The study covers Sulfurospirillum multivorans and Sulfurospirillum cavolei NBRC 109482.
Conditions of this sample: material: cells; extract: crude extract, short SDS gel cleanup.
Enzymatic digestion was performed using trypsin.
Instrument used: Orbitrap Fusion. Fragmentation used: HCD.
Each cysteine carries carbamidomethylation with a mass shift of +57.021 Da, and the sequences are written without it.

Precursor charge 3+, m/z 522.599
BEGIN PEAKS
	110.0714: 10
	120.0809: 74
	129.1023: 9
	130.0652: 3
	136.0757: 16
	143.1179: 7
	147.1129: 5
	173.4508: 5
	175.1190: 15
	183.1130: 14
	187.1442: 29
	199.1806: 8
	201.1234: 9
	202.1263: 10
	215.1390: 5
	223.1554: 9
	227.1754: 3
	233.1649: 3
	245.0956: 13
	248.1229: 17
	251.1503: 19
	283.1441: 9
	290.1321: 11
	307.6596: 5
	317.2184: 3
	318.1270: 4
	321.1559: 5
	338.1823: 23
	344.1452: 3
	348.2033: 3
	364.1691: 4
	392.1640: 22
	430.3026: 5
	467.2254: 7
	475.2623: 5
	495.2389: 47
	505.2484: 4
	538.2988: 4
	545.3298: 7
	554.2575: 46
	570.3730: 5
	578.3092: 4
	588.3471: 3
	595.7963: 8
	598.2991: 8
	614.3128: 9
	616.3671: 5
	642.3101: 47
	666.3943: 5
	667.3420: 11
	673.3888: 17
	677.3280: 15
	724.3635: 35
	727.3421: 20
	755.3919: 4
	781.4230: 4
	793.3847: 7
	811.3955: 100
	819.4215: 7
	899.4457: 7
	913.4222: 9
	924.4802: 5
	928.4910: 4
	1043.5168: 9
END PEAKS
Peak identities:
175.12 y1
338.18 y2
467.23 y3
554.26 y4
667.34 y5
724.36 y6
811.40 y7
924.48 y8
251.15 b2
348.20 b3
495.24 b4
248.12 b4++
642.31 b5
755.39 b6
899.45 b8
321.16 y2-NH3
793.38 y7-H2O
578.31 b5-CH4SO
223.16 a2
614.31 a5
183.11 int. LS-H2O
201.12 int. LS
245.10 int. PM[Oxidation]
392.16 int. PM[Oxidation]F
505.25 int. LPM[Oxidation]F
110.07 Imm-H
120.08 Imm-F
136.08 Imm-Y
Match: HLPM[Oxidation]FLSGLSEYR (confidence 99%)
PTMs: oxidation on M4; Molecular formula: C71H108N18O20S; Monoisotopic mass: 1564.7708 Da; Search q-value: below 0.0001; Precursor neutral mass: 1564.775 Da